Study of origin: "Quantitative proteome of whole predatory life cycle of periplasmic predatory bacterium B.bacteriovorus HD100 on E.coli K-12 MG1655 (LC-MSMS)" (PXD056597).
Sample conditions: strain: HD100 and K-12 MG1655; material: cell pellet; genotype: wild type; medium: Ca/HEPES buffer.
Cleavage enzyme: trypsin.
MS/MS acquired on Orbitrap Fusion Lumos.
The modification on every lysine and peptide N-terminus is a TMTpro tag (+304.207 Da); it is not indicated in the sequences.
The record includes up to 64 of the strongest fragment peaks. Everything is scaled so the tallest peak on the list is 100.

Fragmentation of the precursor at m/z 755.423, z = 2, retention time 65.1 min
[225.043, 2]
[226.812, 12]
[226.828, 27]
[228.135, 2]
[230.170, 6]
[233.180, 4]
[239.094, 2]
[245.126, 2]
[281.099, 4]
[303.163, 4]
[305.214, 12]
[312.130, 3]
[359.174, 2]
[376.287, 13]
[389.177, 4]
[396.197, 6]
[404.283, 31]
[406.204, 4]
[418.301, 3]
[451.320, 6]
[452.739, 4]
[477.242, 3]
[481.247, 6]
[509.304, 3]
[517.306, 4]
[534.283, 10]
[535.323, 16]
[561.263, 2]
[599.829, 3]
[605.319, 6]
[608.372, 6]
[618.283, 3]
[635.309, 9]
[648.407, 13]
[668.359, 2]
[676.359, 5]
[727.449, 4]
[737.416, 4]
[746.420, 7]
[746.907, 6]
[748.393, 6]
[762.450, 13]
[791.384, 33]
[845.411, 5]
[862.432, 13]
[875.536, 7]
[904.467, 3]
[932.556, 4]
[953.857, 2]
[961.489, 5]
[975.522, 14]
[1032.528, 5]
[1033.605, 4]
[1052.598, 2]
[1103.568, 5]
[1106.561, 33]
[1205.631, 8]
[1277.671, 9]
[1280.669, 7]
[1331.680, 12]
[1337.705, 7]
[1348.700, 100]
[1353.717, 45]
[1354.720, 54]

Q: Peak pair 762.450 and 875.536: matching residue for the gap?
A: The peaks are 113.086 apart, matching leucine or isoleucine (L/I) with residue mass 113.084.

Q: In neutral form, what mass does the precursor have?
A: It is 1508.831 Da, since (m/z − 1.00728) × 2 gives that value.

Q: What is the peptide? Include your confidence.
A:
  VMINLGTAGSSR 0.99

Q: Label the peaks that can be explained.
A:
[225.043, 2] unassigned
[226.812, 12] unassigned
[226.828, 27] unassigned
[228.135, 2] unassigned
[230.170, 6] unassigned
[233.180, 4] unassigned
[239.094, 2] unassigned
[245.126, 2] y2-NH3
[281.099, 4] unassigned
[303.163, 4] unassigned
[305.214, 12] whole tag
[312.130, 3] unassigned
[359.174, 2] internal-MIN
[376.287, 13] a1
[389.177, 4] y4-NH3
[396.197, 6] unassigned
[404.283, 31] b1
[406.204, 4] y4
[418.301, 3] unassigned
[451.320, 6] unassigned
[452.739, 4] unassigned
[477.242, 3] y5
[481.247, 6] unassigned
[509.304, 3] unassigned
[517.306, 4] unassigned
[534.283, 10] unassigned
[535.323, 16] b2
[561.263, 2] y6-NH3
[599.829, 3] unassigned
[605.319, 6] unassigned
[608.372, 6] unassigned
[618.283, 3] y7-NH3
[635.309, 9] y7
[648.407, 13] b3
[668.359, 2] unassigned
[676.359, 5] unassigned
[727.449, 4] unassigned
[737.416, 4] unassigned
[746.420, 7] precursor-H2O++
[746.907, 6] precursor-NH3++
[748.393, 6] y8
[762.450, 13] b4
[791.384, 33] unassigned
[845.411, 5] y9-NH3
[862.432, 13] y9
[875.536, 7] b5
[904.467, 3] unassigned
[932.556, 4] b6
[953.857, 2] unassigned
[961.489, 5] unassigned
[975.522, 14] y10
[1032.528, 5] unassigned
[1033.605, 4] b7
[1052.598, 2] unassigned
[1103.568, 5] unassigned
[1106.561, 33] y11
[1205.631, 8] unassigned
[1277.671, 9] unassigned
[1280.669, 7] unassigned
[1331.680, 12] unassigned
[1337.705, 7] unassigned
[1348.700, 100] unassigned
[1353.717, 45] unassigned
[1354.720, 54] unassigned
Another precursor seems to contribute: NDAADLGAAGGM(ox)GGM(ox)GGMGGMM/3 at m/z 755.65, with y2 281.10, b2 534.28, b3 605.32, b4 676.36, b5 791.38, b6 904.47, b7 961.49, b8 1032.53, b9 1103.57